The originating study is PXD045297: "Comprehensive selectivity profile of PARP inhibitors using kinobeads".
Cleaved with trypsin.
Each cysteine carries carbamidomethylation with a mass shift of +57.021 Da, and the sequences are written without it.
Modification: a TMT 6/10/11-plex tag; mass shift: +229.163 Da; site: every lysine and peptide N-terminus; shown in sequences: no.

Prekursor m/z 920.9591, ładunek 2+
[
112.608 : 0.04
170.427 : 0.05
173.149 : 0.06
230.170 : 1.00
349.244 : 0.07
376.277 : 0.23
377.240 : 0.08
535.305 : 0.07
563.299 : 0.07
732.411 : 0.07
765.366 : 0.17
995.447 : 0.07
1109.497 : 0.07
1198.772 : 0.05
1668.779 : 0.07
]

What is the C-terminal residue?
K (lysine).

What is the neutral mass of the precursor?
First m/z − 1.00728, then × 2: 1839.904 Da.

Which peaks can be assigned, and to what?
230.170 whole tag, 349.244 a1, 376.277 y1, 377.240 b1, 535.305 a3, 563.299 b3, 732.411 y4, 765.366 b5, 995.447 b7, 1109.497 b8

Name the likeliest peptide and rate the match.
* FGESDTENQNNK, high, 99%

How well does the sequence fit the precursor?
With a calculated m/z of 920.9575, the error comes to +1.7 ppm.

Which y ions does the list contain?
y1 and y4.